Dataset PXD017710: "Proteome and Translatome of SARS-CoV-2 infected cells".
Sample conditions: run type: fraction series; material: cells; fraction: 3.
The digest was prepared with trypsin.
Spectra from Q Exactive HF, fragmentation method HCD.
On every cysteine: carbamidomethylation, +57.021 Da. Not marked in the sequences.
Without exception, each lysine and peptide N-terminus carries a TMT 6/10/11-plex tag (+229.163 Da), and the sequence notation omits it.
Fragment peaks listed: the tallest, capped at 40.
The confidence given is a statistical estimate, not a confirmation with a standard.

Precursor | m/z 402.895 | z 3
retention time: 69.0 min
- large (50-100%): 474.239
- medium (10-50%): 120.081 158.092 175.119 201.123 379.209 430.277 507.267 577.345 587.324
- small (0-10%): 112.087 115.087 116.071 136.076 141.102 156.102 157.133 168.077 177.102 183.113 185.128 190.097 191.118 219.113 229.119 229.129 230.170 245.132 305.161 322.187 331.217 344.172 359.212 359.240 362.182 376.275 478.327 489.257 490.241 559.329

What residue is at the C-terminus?
Arginine [R].

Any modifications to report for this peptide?
No.

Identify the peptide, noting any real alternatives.
1. EDIIQGFR (very high, 99%)

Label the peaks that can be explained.
474.24 is b2; 120.08 is imm(F); 201.12 is internal-DI-CO; 175.12 is y1; 507.27 is y4; 587.32 is b3; 158.09 is y1-NH3; 379.21 is y3; 490.24 is y4-NH3; 359.21 is b1; 230.17 is tag ion; 559.33 is a3; 489.26 is y4-H2O; 305.16 is y2-NH3; 112.09 is imm(R-NH3); 331.22 is a1; 229.12 is internal-DI; 322.19 is y2; 362.18 is y3-NH3